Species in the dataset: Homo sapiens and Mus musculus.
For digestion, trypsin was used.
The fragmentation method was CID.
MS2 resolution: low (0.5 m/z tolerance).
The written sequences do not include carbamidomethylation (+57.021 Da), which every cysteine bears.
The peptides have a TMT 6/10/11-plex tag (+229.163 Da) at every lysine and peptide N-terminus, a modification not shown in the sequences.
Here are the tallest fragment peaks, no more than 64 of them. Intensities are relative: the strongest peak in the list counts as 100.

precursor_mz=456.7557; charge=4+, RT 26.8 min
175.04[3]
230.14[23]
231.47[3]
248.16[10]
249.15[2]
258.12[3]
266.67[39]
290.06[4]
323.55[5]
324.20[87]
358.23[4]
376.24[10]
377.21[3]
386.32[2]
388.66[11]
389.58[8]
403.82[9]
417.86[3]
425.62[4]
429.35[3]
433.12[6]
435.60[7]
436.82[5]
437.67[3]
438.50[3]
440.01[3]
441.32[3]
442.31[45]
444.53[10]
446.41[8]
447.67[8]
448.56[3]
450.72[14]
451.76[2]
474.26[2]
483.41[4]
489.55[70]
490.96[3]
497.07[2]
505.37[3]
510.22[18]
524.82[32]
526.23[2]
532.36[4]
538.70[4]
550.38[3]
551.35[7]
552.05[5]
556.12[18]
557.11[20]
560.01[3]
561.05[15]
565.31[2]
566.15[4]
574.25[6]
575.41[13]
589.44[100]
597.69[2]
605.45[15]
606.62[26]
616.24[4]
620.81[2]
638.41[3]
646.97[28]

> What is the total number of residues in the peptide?
10 residues in total.

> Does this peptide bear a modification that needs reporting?
Negative.

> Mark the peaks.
[(376.24, "y1 +K"), (266.67, "y2++ +R"), (324.20, "y3++ +D"), (510.22, "y6++ +IEE"), (386.32, "b1 +R"), (403.82, "b4++ +YQE"), (524.82, "b6++ +IE"), (589.44, "b7++ +E"), (646.97, "b8++ +D"), (377.21, "y1 isotope")]

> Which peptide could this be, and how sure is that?
#1 RYQEIEEDRK [secure]

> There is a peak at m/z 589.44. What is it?
The ion at m/z 589.44 is b7++, corresponding to the first 7 residues (RYQEIEE), charge 2+.